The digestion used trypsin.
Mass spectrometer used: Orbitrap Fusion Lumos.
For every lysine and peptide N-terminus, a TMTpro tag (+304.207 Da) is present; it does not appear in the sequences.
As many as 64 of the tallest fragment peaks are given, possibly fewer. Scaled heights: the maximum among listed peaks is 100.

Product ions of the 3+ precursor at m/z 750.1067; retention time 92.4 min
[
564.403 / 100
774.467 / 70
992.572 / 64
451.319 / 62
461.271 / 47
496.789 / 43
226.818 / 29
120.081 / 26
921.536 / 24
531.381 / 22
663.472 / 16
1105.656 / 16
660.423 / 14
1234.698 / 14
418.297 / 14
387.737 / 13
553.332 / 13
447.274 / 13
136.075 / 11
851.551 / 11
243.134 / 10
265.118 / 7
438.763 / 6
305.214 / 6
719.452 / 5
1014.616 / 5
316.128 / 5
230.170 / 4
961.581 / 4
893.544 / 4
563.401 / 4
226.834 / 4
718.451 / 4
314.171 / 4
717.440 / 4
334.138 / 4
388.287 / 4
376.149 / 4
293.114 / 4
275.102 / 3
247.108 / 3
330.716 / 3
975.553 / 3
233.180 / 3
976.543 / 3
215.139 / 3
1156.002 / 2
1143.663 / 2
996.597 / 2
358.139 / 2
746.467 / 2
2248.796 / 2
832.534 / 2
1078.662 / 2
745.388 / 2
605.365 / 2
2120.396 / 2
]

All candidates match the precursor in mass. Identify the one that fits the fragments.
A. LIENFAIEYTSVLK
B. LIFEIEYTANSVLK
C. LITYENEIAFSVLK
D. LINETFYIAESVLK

The answer is A, LIENFAIEYTSVLK. A count of matched b and y ions gives 14 for A, 5 for B, 5 for C and 6 for D.

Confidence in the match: 99%
Ions assigned:
120.081  imm(F)
136.075  imm(Y)
215.139  int(IE-CO)
243.134  int(IE)
247.108  int(YT-H2O)
265.118  int(YT)
275.102  int(EY-H2O)
293.114  int(EY)
305.214  intact tag
314.171  int(AIE)
418.297  b1
451.319  y1
531.381  b2
564.403  y2
660.423  b3
663.472  y3
774.467  b4
851.551  y5
893.544  a5
921.536  b5
975.553  b6-NH3
992.572  b6
996.597  y6-H2O
1014.616  y6
1105.656  b7
1143.663  y7
1234.698  b8